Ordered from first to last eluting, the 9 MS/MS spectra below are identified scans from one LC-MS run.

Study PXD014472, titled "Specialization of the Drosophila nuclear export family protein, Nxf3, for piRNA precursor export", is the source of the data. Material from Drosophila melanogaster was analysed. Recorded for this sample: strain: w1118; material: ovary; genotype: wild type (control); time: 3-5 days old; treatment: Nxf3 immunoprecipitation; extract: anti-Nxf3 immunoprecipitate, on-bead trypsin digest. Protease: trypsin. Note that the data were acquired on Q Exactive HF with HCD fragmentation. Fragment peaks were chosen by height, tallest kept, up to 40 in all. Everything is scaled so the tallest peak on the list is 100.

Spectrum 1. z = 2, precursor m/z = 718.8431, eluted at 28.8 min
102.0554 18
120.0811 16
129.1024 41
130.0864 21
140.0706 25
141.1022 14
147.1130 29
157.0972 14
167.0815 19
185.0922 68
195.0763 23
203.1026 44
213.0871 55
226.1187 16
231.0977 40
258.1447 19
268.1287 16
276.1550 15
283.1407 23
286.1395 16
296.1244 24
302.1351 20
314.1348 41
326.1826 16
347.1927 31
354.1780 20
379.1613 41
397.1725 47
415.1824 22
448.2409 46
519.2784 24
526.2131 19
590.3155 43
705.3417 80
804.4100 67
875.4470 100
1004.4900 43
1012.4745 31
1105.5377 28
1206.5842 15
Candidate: APGGAAPFYNSEQK, highly likely
Protein: THO complex subunit 2 (tho2, E2QCS8)
Organism: Drosophila melanogaster
Order not fixed by the main ion series: A1-G3, P7-Q13
Labelled peaks:
- 147.1130: y1
- 1012.4745: y8
- 226.1187: b3
- 283.1407: b4
- 354.1780: b5
- 129.1024: y1-H2O
- 130.0864: y1-NH3
- 258.1447: y2-NH3
- 141.1022: a2
- 326.1826: a5
- 102.0554: imm E
- 120.0811: imm F

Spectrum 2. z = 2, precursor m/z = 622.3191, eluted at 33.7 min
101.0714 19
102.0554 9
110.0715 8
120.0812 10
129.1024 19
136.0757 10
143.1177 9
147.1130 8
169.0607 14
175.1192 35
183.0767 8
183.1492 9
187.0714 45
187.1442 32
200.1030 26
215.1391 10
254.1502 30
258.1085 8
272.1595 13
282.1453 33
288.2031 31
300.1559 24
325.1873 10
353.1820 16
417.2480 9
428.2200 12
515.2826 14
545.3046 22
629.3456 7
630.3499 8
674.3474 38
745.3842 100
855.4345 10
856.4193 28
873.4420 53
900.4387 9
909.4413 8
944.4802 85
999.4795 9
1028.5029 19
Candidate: EGIAQAEQEIR, almost certain
Protein: Drosophila dodeca-satellite protein 1 (Dp1, Q9U982)
Organism: Drosophila melanogaster
Order not fixed by the main ion series: E1-G2
Labelled peaks:
- 175.1192: y1
- 288.2031: y2
- 417.2480: y3
- 545.3046: y4
- 674.3474: y5
- 745.3842: y6
- 873.4420: y7
- 944.4802: y8
- 187.0714: b2
- 300.1559: b3
- 855.4345: y7-H2O
- 856.4193: y7-NH3
- 428.2200: y7-H2O++
- 169.0607: b2-H2O
- 282.1453: b3-H2O
- 353.1820: b4-H2O
- 102.0554: a1
- 272.1595: a3
- 200.1030: internal AQ
- 258.1085: internal EQ
- 101.0714: imm Q

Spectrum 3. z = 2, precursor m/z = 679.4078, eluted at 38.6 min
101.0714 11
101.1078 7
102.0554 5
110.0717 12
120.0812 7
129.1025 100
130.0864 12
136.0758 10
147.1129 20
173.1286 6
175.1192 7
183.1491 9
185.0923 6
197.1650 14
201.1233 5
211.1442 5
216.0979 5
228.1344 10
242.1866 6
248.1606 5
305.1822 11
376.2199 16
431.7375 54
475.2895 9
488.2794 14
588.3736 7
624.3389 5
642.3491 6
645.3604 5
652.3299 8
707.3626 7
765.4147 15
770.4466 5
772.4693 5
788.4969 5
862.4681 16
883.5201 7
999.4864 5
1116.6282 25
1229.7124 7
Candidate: KIGGDVTVLVAGTK, almost certain
Protein: LD07532p (wal, Q7KLW5)
Organism: Drosophila melanogaster
Order not fixed by the main ion series: G3-V6, T7-V8
Labelled peaks:
- 147.1129: y1
- 248.1606: y2
- 305.1822: y3
- 376.2199: y4
- 475.2895: y5
- 588.3736: y6
- 788.4969: y8
- 1116.6282: y12
- 1229.7124: y13
- 242.1866: b2
- 770.4466: b8
- 883.5201: b9
- 129.1025: y1-H2O
- 130.0864: y1-NH3
- 101.1078: a1
- 228.1344: internal IGG

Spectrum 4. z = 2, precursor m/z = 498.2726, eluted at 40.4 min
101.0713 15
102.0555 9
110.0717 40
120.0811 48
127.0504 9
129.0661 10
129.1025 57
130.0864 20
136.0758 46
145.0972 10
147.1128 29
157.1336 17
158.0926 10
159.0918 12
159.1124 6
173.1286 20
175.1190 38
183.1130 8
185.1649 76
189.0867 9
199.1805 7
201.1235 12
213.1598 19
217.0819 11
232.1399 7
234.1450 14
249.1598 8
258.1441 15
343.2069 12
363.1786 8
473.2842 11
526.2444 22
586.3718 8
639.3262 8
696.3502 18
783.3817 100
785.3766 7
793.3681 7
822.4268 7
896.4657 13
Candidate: VLSGLYMGR, almost certain
Protein: Lethal (3) 80Fj, isoform A (l(3)80Fj, Q7PLL6)
Organism: Drosophila melanogaster
Order not fixed by the main ion series: none
Labelled peaks:
- 175.1190: y1
- 232.1399: y2
- 363.1786: y3
- 526.2444: y4
- 639.3262: y5
- 696.3502: y6
- 783.3817: y7
- 896.4657: y8
- 213.1598: b2
- 158.0926: y1-NH3
- 185.1649: a2
- 173.1286: internal LS-CO
- 183.1130: internal LS-H2O
- 201.1235: internal LS
- 258.1441: internal LSG
- 136.0758: imm Y

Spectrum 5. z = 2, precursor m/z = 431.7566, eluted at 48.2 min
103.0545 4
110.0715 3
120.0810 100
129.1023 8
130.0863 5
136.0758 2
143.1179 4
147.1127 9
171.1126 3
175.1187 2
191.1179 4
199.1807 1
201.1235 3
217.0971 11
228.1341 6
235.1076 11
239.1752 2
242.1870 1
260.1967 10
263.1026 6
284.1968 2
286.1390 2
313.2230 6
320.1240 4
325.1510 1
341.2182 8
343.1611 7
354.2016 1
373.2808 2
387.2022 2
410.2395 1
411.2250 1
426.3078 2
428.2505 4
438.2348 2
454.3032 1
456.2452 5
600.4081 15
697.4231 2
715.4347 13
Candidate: FDGIGLIK, almost certain
Protein: GH20802p (Dmel\CG2233, Q9W3L4)
Organism: Drosophila melanogaster
Order not fixed by the main ion series: I4-G5
Labelled peaks:
- 147.1127: y1
- 260.1967: y2
- 373.2808: y3
- 600.4081: y6
- 715.4347: y7
- 263.1026: b2
- 320.1240: b3
- 129.1023: y1-H2O
- 130.0863: y1-NH3
- 242.1870: y2-H2O
- 697.4231: y7-H2O
- 235.1076: a2
- 143.1179: internal GI-CO
- 171.1126: internal GI
- 228.1341: internal GIG
- 284.1968: internal IGL
- 286.1390: internal DGI
- 341.2182: internal GIGL
- 343.1611: internal DGIG
- 120.0810: imm F

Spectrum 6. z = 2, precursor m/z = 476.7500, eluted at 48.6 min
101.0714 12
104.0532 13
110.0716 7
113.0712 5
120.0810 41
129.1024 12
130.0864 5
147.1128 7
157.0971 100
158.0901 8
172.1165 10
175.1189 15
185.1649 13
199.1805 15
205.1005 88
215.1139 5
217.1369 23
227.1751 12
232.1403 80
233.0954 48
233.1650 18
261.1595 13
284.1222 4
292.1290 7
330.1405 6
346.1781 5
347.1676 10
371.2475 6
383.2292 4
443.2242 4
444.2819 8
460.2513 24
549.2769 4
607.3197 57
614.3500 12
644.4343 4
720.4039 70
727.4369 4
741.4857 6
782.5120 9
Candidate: TMLFLDGR, almost certain
Order not fixed by the main ion series: T1-M2
Labelled peaks:
- 175.1189: y1
- 232.1403: y2
- 347.1676: y3
- 460.2513: y4
- 607.3197: y5
- 720.4039: y6
- 233.0954: b2
- 346.1781: b3
- 158.0901: y1-NH3
- 215.1139: y2-NH3
- 330.1405: y3-NH3
- 443.2242: y4-NH3
- 205.1005: a2
- 233.1650: internal LF-CO
- 261.1595: internal LF
- 104.0532: imm M
- 120.0810: imm F

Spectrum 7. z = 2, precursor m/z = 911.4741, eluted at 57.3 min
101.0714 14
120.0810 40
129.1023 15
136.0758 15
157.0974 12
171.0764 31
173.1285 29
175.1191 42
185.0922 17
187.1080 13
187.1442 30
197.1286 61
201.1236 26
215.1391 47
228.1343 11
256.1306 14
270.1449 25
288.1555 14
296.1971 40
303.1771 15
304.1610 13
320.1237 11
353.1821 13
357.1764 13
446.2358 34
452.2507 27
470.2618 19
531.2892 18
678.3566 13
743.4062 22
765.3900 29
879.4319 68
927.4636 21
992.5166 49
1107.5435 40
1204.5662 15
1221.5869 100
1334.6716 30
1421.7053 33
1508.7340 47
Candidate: ITVSSINDINSFNLER, almost certain
Protein: IGF-II mRNA-binding protein, isoform L (Imp, M9NF14)
Organism: Drosophila melanogaster
Order not fixed by the main ion series: I1-T2, N13-L14
Labelled peaks:
- 175.1191: y1
- 304.1610: y2
- 531.2892: y4
- 678.3566: y5
- 765.3900: y6
- 879.4319: y7
- 992.5166: y8
- 1107.5435: y9
- 1221.5869: y10
- 1334.6716: y11
- 1421.7053: y12
- 1508.7340: y13
- 215.1391: b2
- 1204.5662: y10-NH3
- 197.1286: b2-H2O
- 296.1971: b3-H2O
- 470.2618: b5-H2O
- 187.1442: a2
- 173.1285: internal TV-CO
- 187.1080: internal VS
- 201.1236: internal TV
- 228.1343: internal IN
- 270.1449: internal TVS-H2O
- 288.1555: internal TVS
- 357.1764: internal NLE
- 120.0810: imm F

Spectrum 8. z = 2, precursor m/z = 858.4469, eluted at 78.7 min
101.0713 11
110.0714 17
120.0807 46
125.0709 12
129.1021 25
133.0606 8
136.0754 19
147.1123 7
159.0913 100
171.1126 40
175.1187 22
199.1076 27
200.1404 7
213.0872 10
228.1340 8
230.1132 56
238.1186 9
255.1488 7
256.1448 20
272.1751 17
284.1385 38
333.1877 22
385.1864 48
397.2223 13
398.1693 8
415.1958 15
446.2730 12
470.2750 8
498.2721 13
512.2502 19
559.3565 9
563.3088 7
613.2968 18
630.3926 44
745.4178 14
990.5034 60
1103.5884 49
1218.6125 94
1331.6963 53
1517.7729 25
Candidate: TPWLDLMNDALISAR, almost certain
Protein: Glycylpeptide N-tetradecanoyltransferase (Nmt, O61613)
Organism: Drosophila melanogaster
Order not fixed by the main ion series: T1-P2, M7-N8, S13-A14
Labelled peaks:
- 175.1187: y1
- 333.1877: y3
- 446.2730: y4
- 559.3565: y5
- 630.3926: y6
- 745.4178: y7
- 990.5034: y9
- 1103.5884: y10
- 1218.6125: y11
- 1331.6963: y12
- 1517.7729: y13
- 199.1076: b2
- 385.1864: b3
- 498.2721: b4
- 613.2968: b5
- 171.1126: a2
- 470.2750: a4
- 256.1448: internal PW-CO
- 284.1385: internal PW
- 397.2223: internal PWL
- 415.1958: internal WLD
- 512.2502: internal PWLD
- 159.0913: imm W

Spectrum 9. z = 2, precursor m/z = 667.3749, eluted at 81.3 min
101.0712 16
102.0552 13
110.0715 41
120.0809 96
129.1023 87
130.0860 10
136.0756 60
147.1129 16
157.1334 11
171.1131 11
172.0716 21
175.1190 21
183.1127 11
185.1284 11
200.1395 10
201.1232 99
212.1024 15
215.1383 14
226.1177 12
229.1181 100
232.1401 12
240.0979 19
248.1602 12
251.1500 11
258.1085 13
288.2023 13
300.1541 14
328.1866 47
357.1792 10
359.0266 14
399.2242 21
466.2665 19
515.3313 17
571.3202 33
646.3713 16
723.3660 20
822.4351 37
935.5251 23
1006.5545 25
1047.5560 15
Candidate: DLVAIVEQFATK, almost certain
Protein: DNA ligase (DNAlig3, Q9VG84)
Organism: Drosophila melanogaster
Order not fixed by the main ion series: D1-L2, E7-Q8, F9-A10
Labelled peaks:
- 147.1129: y1
- 248.1602: y2
- 466.2665: y4
- 723.3660: y6
- 822.4351: y7
- 935.5251: y8
- 1006.5545: y9
- 229.1181: b2
- 328.1866: b3
- 399.2242: b4
- 129.1023: y1-H2O
- 130.0860: y1-NH3
- 201.1232: a2
- 157.1334: internal AI-CO
- 171.1131: internal VA
- 185.1284: internal AI
- 240.0979: internal EQ-H2O
- 258.1085: internal EQ
- 357.1792: internal VEQ
- 101.0712: imm Q
- 102.0552: imm E
- 120.0809: imm F